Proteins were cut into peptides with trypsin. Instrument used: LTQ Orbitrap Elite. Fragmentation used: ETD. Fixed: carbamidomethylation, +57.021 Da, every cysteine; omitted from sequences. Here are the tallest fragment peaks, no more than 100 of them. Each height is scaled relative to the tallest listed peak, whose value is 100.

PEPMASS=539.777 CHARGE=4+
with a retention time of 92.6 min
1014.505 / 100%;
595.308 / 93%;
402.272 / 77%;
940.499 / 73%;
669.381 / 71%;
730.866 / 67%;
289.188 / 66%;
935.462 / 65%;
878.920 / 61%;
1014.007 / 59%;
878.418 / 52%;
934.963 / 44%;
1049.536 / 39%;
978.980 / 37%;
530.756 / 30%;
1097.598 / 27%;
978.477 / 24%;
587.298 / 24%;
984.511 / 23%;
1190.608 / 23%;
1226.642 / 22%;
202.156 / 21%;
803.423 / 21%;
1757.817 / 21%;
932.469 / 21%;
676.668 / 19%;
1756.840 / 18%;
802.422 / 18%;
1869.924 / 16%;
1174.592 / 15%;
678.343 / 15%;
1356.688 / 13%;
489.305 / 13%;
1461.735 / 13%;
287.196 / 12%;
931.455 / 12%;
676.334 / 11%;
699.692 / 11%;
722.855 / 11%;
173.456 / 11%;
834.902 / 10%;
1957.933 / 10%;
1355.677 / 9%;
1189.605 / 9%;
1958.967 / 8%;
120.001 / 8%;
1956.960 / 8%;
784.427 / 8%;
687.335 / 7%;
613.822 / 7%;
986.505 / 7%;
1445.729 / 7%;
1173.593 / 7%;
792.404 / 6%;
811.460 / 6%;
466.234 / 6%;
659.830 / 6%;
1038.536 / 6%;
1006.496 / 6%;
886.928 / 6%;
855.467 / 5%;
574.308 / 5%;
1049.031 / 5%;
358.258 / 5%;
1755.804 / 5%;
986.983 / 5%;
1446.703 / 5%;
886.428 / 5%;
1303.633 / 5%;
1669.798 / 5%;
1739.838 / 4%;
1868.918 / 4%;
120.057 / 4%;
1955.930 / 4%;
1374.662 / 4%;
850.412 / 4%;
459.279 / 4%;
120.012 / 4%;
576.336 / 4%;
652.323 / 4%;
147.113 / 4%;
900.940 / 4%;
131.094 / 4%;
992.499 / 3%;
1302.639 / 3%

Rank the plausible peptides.
LASLSSHAAELEEDLDTARK
Assignment confidence: firm

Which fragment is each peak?
y1 at 147.113; y10 at 1189.605; z1 at 131.094; z2 at 287.196; z4 at 459.279; z5 at 574.308; z7 at 802.422; z8 at 931.455; z8(2+) at 466.234; z9(2+) at 530.756; z10 at 1173.593; z10(2+) at 587.298; z11 at 1302.639; z12(2+) at 687.335; z13(2+) at 722.855; z15(2+) at 834.902; z16(2+) at 878.418; z17 at 1868.918; z17(2+) at 934.963; z18 at 1955.930; z18(2+) at 978.477; c2 at 202.156; c3 at 289.188; c4 at 402.272; c5 at 489.305; c6 at 576.336; c8 at 784.427; c9 at 855.467; c10 at 984.511; c11 at 1097.598; c12 at 1226.642; c12(2+) at 613.822; c13 at 1355.677; c13(2+) at 678.343; c15(2+) at 792.404; c19(2+) at 1014.007; c19(3+) at 676.334; z7+H at 803.423; z8+H at 932.469; z10+H at 1174.592; z11+H at 1303.633; z15+H at 1669.798; z16+H at 1756.840; z17+H at 1869.924; z18+H at 1956.960; c19(3+)+i at 676.668; z16(2+)+i at 878.920; z17(2+)+i at 935.462; z18(2+)+i at 978.980; c19(2+)+i at 1014.505; c13+i at 1356.688

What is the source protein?
Liprin-alpha 1 (Ppfia1, B8QI33), residues 272 to 291.